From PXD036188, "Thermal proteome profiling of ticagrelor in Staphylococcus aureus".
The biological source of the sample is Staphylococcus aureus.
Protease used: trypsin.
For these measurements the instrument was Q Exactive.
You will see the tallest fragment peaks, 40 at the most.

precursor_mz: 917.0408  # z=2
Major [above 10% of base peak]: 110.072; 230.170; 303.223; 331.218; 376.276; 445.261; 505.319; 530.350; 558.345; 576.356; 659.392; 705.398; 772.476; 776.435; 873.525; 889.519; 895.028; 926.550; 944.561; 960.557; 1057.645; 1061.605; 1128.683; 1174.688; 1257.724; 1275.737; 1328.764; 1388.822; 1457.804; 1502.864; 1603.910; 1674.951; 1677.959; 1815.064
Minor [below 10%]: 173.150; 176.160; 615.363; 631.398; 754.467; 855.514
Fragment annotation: 376.276 [y1], 505.319 [y2], 576.356 [y3], 705.398 [y4], 776.435 [y5], 889.519 [y6], 960.557 [y7], 1061.605 [y8], 1174.688 [y9], 1275.737 [y10], 1388.822 [y11], 1502.864 [y12], 331.218 [b1], 445.261 [b2], 558.345 [b3], 659.392 [b4], 772.476 [b5], 873.525 [b6], 944.561 [b7], 1057.645 [b8], 1128.683 [b9], 1257.724 [b10], 1328.764 [b11], 1457.804 [b12], 754.467 [b5-18], 855.514 [b6-18], 926.550 [b7-18], 303.223 [a1], 530.350 [a3], 631.398 [a4], 230.170 [tag ion]
Interpretation: [TMT6plex]-TNLTLTAIAEAEK[TMT6plex] [near certain]
Formula: C75[13C]8H143N17[15N]2O26
Calculated mass: 1832.0661 Da
Matched intensity: 88%
Bonds covered: 12 of 12
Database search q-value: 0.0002
Taxon: Staphylococcus aureus
Neutral mass: 1832.067 Da
Residues whose order the peaks leave open: none